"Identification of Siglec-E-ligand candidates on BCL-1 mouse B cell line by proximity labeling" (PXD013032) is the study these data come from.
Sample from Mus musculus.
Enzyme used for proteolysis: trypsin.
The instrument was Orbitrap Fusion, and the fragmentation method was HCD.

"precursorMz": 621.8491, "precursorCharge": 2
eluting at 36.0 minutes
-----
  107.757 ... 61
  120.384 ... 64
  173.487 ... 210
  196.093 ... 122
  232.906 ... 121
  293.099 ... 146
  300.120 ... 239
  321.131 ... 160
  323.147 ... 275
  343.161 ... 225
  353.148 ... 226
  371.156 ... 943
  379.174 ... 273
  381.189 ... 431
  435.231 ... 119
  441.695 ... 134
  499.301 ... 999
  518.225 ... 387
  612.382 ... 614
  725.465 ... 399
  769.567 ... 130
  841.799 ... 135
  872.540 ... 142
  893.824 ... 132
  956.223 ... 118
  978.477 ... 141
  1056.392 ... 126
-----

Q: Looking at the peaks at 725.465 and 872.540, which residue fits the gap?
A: For a gap of 147.075, the match is phenylalanine (F), with residue mass 147.068.

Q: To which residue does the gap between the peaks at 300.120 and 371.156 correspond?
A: The two peaks differ by 71.036; this matches alanine (A), residue mass 71.037.

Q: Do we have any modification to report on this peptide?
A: Yes, list cyclisation to pyroglutamate on the N-terminus.

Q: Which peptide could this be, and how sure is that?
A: (pyro)-QSTAFIIPVQR
Confidence: firm
Other candidates: nothing close

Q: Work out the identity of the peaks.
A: b3 = 300.120, a4 = 343.161, b4-H2O = 353.148, b4 = 371.156, y4 = 499.301, b5 = 518.225, y5 = 612.382, y6 = 725.465, y7 = 872.540

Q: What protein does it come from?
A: Fc receptor-like protein 5 (Fcrl5, Q68SN8), residues 289 to 299.

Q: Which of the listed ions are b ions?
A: b3, b4 and b5.

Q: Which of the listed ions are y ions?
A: y4, y5, y6 and y7.